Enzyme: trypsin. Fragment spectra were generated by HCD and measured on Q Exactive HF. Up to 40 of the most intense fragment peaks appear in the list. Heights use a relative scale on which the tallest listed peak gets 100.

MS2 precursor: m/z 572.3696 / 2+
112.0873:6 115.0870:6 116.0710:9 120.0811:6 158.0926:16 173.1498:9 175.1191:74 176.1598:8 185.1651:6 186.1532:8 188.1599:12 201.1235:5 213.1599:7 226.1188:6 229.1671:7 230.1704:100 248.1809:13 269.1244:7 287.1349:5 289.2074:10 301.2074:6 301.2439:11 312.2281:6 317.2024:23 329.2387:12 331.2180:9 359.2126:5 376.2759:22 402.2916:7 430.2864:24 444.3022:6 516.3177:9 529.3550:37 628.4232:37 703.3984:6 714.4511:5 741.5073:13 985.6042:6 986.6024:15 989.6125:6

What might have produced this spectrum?
[+229.1629]-SIVVLVER
Reliability: 99%

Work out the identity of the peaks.
* 112.0873 = Imm-R-NH3
* 158.0926 = y1-NH3
* 175.1191 = y1
* 185.1651 = internal-IV-CO
* 213.1599 = internal-IV
* 230.1704 = tag ion
* 287.1349 = y2-NH3
* 289.2074 = a1
* 312.2281 = internal-IVV
* 317.2024 = b1
* 402.2916 = a2
* 430.2864 = b2
* 516.3177 = y4
* 529.3550 = b3
* 628.4232 = b4
* 714.4511 = y6
* 741.5073 = b5

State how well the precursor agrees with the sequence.
The theoretical m/z is 572.3686, which gives an error of +1.8 ppm.

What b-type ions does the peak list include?
b1, b2, b3, b4 and b5.

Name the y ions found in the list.
y1, y4 and y6.

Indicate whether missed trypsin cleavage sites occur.
None present.